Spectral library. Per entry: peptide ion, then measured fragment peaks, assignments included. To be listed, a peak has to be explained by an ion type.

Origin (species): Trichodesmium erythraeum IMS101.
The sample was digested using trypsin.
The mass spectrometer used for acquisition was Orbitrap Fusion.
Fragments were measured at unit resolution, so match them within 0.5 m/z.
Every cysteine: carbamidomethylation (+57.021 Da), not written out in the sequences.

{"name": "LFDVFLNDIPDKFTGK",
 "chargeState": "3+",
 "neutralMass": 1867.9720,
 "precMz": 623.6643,
 "mass_to_charge": [129.12, 187.05, 233.15, 261.14, 305.17, 341.19, 376.16, 447.20, 452.22, 580.24, 695.32, 698.33, 775.37, 792.37, 793.39, 905.47, 1020.49, 1134.53, 1135.51, 1247.65],
 "int": [69, 191, 748, 173, 101, 261, 119, 131, 141, 209, 83, 100, 82, 999, 516, 129, 77, 238, 183, 102],
 "annotation": ["y1-H2O", "y2-NH3", "a2", "b2", "y3", "y9+++", "b3", "a4", "y4", "y5", "y6", "y12++", "y7-NH3", "y7", "y7 M+1", "y8", "y9", "y10", "y10 M+1", "y11"]}
Match confidence: 99%